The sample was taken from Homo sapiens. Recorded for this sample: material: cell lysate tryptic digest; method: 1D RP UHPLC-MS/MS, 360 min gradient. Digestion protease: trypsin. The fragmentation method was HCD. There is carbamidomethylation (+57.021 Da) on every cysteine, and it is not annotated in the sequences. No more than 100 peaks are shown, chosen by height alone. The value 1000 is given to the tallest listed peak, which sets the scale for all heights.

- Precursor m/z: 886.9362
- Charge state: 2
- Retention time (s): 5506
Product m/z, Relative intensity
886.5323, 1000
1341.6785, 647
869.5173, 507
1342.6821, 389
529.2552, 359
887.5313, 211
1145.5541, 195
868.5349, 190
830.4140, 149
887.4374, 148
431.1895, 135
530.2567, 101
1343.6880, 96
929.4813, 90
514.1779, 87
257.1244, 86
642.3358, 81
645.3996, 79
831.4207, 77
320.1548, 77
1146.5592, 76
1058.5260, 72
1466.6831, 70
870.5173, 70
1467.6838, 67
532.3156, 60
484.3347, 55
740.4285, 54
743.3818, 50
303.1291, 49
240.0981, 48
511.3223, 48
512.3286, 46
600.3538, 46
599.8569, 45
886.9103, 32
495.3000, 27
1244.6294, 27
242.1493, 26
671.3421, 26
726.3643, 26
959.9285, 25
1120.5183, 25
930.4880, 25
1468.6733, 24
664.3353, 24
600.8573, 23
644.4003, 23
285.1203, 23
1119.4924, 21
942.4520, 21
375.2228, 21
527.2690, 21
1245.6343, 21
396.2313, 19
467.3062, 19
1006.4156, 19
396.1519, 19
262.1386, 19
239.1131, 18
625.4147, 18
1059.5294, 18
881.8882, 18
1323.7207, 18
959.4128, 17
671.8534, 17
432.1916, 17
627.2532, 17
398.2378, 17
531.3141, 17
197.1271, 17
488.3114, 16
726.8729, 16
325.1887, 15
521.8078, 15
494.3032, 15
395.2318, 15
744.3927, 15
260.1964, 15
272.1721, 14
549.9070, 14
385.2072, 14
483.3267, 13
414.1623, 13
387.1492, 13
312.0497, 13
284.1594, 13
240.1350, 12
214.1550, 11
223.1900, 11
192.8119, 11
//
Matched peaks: 1341.6785 -> y(12) | 1342.6821 -> y(12) M+1 | 529.2552 -> y(4) | 1145.5541 -> y(10) | 830.4140 -> y(7) | 431.1895 -> b(4) | 530.2567 -> y(4) M+1 | 1343.6880 -> y(12) M+2 | 929.4813 -> y(8) | 257.1244 -> internal QQ | 642.3358 -> y(5) | 831.4207 -> y(7) M+1 | 1146.5592 -> y(10) M+1 | 1058.5260 -> y(9) | 743.3818 -> y(6) | 303.1291 -> b(3) | 1244.6294 -> y(11) | 671.3421 -> y(12)++ | 726.3643 -> y(6)-NH3 | 930.4880 -> y(8) M+1 | 285.1203 -> b(3)-H2O | 942.4520 -> b(9) | 1245.6343 -> y(11) M+1 | 1059.5294 -> y(9) M+1 | 432.1916 -> b(4) M+1 | 197.1271 -> internal PV | 325.1887 -> internal QPV | 272.1721 -> y(2) | 414.1623 -> b(4)-NH3 | 284.1594 -> internal PVS
Peptide: SSQQPVSEVSTIPCPR selected as M+1 (0.90)
Monoisotopic mass: 1770.8570 Da
Matched intensity: 44%
Cleavages seen: 11 of 15
Species: Homo sapiens
Neutral mass: 1771.858 Da (M+1 peak)